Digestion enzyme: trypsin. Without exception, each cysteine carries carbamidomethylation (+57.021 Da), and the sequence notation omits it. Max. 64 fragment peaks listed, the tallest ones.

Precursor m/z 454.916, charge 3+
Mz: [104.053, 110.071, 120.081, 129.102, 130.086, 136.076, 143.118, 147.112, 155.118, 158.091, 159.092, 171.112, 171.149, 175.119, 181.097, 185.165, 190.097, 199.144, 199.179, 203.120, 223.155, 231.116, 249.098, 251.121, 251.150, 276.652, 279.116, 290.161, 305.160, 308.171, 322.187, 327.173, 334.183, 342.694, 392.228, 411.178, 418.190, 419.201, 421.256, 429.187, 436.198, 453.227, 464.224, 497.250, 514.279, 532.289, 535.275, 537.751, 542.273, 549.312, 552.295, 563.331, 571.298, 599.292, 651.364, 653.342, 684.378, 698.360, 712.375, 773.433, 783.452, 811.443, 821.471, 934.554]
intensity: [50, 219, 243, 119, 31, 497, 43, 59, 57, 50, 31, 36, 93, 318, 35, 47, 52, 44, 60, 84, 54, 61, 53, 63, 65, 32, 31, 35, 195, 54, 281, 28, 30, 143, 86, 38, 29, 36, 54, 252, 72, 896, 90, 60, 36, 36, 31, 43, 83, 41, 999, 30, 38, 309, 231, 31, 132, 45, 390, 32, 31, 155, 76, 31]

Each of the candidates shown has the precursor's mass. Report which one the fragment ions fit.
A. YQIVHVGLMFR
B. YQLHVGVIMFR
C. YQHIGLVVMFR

Result: C, YQHIGLVVMFR. Totals of matched b and y ions: 3 for A, 6 for B and 13 for C.

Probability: 0.99
Fragment annotation: 175.119 y1, 322.187 y2, 453.227 y3, 552.295 y4, 276.652 y4 2+, 651.364 y5, 821.471 y7, 934.554 y8, 429.187 b3, 542.273 b4, 599.292 b5, 712.375 b6, 811.443 b7, 158.091 y1-NH3, 305.160 y2-NH3, 436.198 y3-NH3, 535.275 y4-NH3, 411.178 b3-H2O, 514.279 a4, 571.298 a5, 684.378 a6, 783.452 a7, 143.118 internal-IG-CO, 171.112 internal-IG, 171.149 internal-VV-CO, 199.144 internal-VV, 203.120 internal-VM-CO, 223.155 internal-HI-CO, 231.116 internal-VM, 251.121 internal-MF-CO, 251.150 internal-HI, 279.116 internal-MF, 308.171 internal-HIG, 421.256 internal-HIGL, 104.053 imm M, 110.071 imm H, 120.081 imm F, 136.076 imm Y